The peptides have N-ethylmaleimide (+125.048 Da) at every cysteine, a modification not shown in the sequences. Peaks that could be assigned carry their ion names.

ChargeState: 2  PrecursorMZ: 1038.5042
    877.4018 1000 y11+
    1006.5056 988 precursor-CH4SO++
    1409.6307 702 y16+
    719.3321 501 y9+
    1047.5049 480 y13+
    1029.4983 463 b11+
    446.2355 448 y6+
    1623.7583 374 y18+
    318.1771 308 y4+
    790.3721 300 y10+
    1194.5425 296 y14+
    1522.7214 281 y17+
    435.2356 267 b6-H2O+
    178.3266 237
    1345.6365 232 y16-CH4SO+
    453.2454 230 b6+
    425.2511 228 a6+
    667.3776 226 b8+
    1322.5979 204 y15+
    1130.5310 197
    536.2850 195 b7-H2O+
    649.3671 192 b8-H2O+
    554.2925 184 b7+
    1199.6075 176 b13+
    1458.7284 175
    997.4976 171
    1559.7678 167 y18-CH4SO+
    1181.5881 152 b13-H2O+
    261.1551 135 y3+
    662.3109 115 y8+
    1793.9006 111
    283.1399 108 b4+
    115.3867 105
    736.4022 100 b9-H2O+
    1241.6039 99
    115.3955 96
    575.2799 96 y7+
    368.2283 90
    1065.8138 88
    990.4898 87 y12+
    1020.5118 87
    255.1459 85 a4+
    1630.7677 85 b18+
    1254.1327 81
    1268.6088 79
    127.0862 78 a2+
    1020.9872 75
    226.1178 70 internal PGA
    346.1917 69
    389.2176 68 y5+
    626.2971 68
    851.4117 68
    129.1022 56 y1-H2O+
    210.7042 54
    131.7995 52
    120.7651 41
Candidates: {"GPGAGLTLSQM[+15.9949]GISAGSEGAGGGK": "high, 99%"}
PTMs: oxidation on M11; Theoretical neutral mass: 2074.9953 Da; Mass error: -0.7 ppm; Intensity explained: 83%; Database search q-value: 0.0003; Neutral mass: 2074.994 Da

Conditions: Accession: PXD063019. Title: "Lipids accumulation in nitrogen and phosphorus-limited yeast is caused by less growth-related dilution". Organisms in this study: Yarrowia lipolytica and Rhodotorula toruloides. Recorded for this sample: strain: IFO0880; material: cells; method: label-free data-dependent acquisition, Orbitrap Fusion Lumos. Digestion of the proteins employed trypsin. Peptide fragmentation: HCD.